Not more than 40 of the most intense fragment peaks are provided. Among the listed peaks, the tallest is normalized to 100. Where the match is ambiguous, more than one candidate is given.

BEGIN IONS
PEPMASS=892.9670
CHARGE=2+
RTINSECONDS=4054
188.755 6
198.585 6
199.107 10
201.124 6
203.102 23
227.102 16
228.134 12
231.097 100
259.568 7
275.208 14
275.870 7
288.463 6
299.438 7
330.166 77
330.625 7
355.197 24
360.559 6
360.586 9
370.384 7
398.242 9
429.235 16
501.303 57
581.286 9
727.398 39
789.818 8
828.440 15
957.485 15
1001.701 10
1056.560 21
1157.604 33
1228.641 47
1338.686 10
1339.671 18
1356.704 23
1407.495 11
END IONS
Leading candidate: TEVVQATVETPEPEKK
Match confidence: secure
Alternatives: nothing close
Monoisotopic mass: 1783.9204 Da
Precursor error: -0.5 ppm
Share of listed intensity explained: 85%
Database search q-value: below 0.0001
Source protein: HTH OST-type domain-containing protein (CT0467, Q8KF64)
Protein's organism: Chlorobaculum tepidum
Observed mass: 1783.919 Da
Peak identities: 275.208 y2, 501.303 y4, 727.398 y6, 1056.560 y9, 1157.604 y10, 1228.641 y11, 1356.704 y12, 231.097 b2, 330.166 b3, 429.235 b4, 828.440 b8, 957.485 b9, 1338.686 y12-H2O, 1339.671 y12-NH3, 203.102 a2, 199.107 internal-TP, 201.124 internal-TV, 227.102 internal-PE, 228.134 internal-VQ, 355.197 internal-PEK, 398.242 internal-VVQA

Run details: Material from Chlorobaculum tepidum TLS was analysed. Lysis in S-TRAP buffer, TCEP/IAA, S-TRAP digestion, C18 desalting; nanoLC (C18, 45 min gradient for globules, 180 min for cells) on Orbitrap Fusion Lumos, DDA, HCD. For digestion, trypsin was used. Frag. method: HCD.